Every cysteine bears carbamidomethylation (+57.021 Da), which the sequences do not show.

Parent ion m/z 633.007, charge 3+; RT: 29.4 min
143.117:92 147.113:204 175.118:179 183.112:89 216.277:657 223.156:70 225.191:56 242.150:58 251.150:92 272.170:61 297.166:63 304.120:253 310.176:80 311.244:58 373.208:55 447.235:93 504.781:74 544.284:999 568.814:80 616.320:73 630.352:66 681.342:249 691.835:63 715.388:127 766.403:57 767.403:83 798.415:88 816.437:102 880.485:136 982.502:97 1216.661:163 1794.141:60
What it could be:
#1 RPAYGAVTVTSLHPGGSAR (prob. 90%)
Chemical formula: C82H133N27O25; Bond coverage: 8 of 18; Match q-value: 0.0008; Taxon: Bos taurus; Precursor neutral mass: 1895.999 Da; Order taken from the database: R1-A6, T10-L12, G15-A18
Fragment annotation: 544.284 (y6+); 681.342 (y7+); 175.118 (y1+); 1216.661 (b12+); 715.388 (b7+); 816.437 (b8+); 982.502 (y10+); 447.235 (y5+); 251.150 (internal LH); 616.320 (b6+); 223.156 (internal LH-CO)

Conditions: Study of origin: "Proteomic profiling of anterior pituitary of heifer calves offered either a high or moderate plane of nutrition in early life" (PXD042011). organism=Bos taurus. Sample conditions: material: anterior pituitary; time: 21 weeks of age. The protease here was trypsin. Spectra from Q Exactive HF, fragmentation method HCD.